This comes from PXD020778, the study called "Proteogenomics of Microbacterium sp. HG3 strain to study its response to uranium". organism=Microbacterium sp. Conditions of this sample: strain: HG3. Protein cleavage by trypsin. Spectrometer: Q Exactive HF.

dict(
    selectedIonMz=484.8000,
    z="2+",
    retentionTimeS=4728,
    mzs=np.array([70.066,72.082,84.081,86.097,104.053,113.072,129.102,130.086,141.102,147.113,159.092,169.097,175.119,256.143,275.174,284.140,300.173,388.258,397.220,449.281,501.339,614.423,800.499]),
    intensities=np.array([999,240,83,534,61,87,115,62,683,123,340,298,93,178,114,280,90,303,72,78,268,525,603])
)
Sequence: APWLLLGAK
Estimated confidence: almost certain
Calculated monoisotopic mass: 967.5855 Da; Error: -0.0 ppm; Observed mass: 967.585 Da; Residues the ladder does not order: G7-A8
Labelled peaks:
70.07: imm P
84.08: imm K-NH3
86.10: imm L/I
129.10: y1-H2O
130.09: y1-NH3
141.10: a2
147.11: y1
159.09: imm W
169.10: b2
256.14: PW-CO internal
275.17: y3
284.14: PW internal
300.17: WL internal
388.26: y4
449.28: y8 2+
501.34: y5
614.42: y6
800.50: y7